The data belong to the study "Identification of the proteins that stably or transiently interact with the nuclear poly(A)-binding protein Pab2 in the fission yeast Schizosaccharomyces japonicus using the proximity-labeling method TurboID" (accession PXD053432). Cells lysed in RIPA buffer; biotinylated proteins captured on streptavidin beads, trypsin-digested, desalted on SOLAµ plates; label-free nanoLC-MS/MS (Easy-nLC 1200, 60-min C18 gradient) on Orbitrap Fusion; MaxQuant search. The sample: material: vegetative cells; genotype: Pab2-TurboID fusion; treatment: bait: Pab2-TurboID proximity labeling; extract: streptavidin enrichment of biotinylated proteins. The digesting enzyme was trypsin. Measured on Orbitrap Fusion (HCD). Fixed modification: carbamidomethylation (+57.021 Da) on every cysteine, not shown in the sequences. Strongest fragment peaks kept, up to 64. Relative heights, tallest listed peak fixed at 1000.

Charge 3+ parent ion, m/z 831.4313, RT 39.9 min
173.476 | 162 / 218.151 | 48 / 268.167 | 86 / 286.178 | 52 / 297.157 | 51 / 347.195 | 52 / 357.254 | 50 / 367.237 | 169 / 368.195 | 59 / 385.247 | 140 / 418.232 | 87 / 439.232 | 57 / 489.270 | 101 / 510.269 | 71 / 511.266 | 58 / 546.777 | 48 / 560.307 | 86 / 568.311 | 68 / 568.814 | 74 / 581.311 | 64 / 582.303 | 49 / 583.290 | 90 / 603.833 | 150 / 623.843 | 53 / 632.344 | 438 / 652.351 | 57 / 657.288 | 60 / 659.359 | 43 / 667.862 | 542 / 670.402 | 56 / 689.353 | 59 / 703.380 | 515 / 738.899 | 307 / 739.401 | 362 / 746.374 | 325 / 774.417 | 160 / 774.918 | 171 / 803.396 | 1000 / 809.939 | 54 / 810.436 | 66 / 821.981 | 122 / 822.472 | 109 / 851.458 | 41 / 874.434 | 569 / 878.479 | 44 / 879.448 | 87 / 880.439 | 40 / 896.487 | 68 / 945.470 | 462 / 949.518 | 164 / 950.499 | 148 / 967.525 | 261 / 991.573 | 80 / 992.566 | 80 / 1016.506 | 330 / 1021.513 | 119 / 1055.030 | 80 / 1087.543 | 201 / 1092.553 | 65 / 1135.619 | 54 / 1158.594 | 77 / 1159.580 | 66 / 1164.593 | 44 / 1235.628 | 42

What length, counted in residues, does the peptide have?
Peptide length = 31 residues.

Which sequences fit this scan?
LATVPSGGAAAAPAAGAAAAAAGGEAAAEAK
Confidence: 0.99

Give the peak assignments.
| m/z | ion |
|---|---|
| 218.151 | y2 |
| 268.167 | b3-18 |
| 286.178 | b3 |
| 297.157 | int PAAG |
| 347.195 | y3 |
| 357.254 | a4 |
| 367.237 | b4-18 |
| 368.195 | int PAAGA |
| 385.247 | b4 |
| 418.232 | y4 |
| 439.232 | int PAAGAA |
| 489.270 | y5 |
| 560.307 | y6 |
| 689.353 | y7 |
| 746.374 | y8 |
| 803.396 | y9 |
| 874.434 | y10 |
| 878.479 | b11-18 |
| 896.487 | b11 |
| 945.470 | y11 |
| 949.518 | b12-18 |
| 967.525 | b12 |
| 1016.506 | y12 |
| 1087.543 | y13 |
| 1135.619 | b14 |

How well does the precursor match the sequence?
The calculated m/z comes out at 831.4295, for an error of +2.2 ppm.

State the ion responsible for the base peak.
You are looking at y9 at m/z 803.396, which corresponds to the last 9 residues (GGEAAAEAK), charge 1+.

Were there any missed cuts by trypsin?
No site was missed.

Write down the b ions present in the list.
b3, b4, b11, b12 and b14.